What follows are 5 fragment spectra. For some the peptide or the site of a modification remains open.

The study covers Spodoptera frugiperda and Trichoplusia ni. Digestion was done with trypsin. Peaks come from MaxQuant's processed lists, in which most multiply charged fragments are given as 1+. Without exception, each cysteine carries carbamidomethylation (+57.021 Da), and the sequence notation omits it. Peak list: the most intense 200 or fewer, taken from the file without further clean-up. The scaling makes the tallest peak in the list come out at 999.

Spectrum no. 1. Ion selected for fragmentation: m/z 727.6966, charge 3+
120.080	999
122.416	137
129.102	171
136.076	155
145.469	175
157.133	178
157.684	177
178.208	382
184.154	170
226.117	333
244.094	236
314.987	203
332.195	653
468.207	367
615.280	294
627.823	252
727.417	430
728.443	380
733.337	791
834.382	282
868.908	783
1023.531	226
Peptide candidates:
1. LAFLPPEPTYAFTPDETGSK (low, 60%)
2. other (low, 40%)
Neutral mass: 2180.068 Da
Annotation: y7 at 733.337 | y8 at 834.382 | y16^2 at 868.908 | b3 at 332.195 | y1-H2O at 129.102 | a2 at 157.133 | Imm-F at 120.080 | Imm-Y at 136.076

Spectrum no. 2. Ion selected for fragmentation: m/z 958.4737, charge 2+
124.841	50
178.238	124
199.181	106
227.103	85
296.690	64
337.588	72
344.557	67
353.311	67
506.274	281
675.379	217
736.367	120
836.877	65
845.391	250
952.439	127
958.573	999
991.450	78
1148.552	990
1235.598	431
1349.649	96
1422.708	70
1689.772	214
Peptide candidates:
1. LIPENNSPVTDTEPAYR (high, 90%)
Elemental formula: C83H130N22O30
Share of listed intensity explained: 60%
Species: Trichoplusia ni
Neutral mass: 1914.933 Da
Annotation: y4 at 506.274 | y6 at 736.367 | y8 at 952.439 | y10 at 1148.552 | y11 at 1235.598 | y12 at 1349.649 | y15 at 1689.772 | y15^2 at 845.391 | y15-NH3^2 at 836.877 | a2 at 199.181 | internal PE at 227.103

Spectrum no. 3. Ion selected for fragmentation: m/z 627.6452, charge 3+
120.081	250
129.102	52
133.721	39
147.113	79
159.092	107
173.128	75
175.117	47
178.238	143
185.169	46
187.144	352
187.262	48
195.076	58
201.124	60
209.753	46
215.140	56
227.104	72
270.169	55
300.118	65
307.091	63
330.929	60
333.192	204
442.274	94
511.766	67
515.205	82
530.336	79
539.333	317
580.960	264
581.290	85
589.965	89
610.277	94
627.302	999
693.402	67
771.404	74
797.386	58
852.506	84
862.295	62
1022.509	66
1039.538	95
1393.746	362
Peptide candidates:
1. NPEM(ox)PSDIEHGILVWK (high, 90%)
Elemental formula: C84H129N21O26S
Share of listed intensity explained: 20%
Neutral mass: 1879.914 Da
Annotation: y1 at 147.113 | y2 at 333.192 | y7 at 852.506 | y12 at 1393.746 | y1-H2O at 129.102 | b2-NH3 at 195.076 | internal PSD at 300.118 | Imm-W at 159.092

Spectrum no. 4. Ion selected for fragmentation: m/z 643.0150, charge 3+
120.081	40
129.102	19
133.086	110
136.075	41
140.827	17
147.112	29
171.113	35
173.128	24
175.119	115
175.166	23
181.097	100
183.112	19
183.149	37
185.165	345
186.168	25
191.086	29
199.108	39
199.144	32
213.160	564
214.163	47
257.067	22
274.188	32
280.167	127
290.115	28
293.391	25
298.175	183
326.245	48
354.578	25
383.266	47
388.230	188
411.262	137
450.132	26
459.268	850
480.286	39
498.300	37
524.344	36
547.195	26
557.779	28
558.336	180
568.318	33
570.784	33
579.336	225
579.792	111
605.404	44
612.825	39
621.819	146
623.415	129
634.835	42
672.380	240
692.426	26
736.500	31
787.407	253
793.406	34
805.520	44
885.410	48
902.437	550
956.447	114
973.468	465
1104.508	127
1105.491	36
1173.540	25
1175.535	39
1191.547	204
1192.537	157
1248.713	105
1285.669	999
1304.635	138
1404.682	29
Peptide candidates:
1. VLLPTVLSMADDNVANVR (very high, 99%)
Elemental formula: C83H143N23O27S
Share of listed intensity explained: 67%
Neutral mass: 1926.023 Da
Annotation: y1 at 175.119 | y2 at 274.188 | y3 at 388.230 | y4 at 459.268 | y5 at 558.336 | y6 at 672.380 | y7 at 787.407 | y8 at 902.437 | y9 at 973.468 | y10 at 1104.508 | y11 at 1191.547 | y12 at 1304.635 | b2 at 213.160 | b3 at 326.245 | b5 at 524.344 | b6 at 623.415 | b7 at 736.500 | y8-NH3 at 885.410 | y9-NH3 at 956.447 | y11-H2O at 1173.540 | b6-H2O at 605.404 | b8-H2O at 805.520 | a2 at 185.165 | internal VA at 171.113 | internal PT-H2O at 181.097 | internal PT at 199.108 | internal PTV-H2O at 280.167 | internal SMA at 290.115 | internal PTV at 298.175 | internal LPTV at 411.262 | a2 isotope at 186.168 | b2 isotope at 214.163

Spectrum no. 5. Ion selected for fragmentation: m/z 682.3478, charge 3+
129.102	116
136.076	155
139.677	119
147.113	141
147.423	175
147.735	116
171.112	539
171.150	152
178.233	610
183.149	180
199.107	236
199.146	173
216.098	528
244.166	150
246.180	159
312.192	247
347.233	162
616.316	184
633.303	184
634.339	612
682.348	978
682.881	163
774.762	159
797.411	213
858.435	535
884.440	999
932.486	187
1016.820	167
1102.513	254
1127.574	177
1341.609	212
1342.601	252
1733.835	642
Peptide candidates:
1. TPLLAAHGSAGGQSYAESTVK (high, 90%)
Elemental formula: C88H141N25O31
Share of listed intensity explained: 67%
Species: Trichoplusia ni
Neutral mass: 2044.022 Da
Annotation: y1 at 147.113 | y2 at 246.180 | y3 at 347.233 | y6 at 634.339 | y7 at 797.411 | y8 at 884.440 | y14 at 1341.609 | y18 at 1733.835 | b2 at 199.107 | b3 at 312.192 | y1-H2O at 129.102 | y18-H2O^2 at 858.435 | b14-NH3^2 at 616.316 | a2 at 171.112 | precursor^3 at 682.348 | internal QS at 216.098 | Imm-Y at 136.076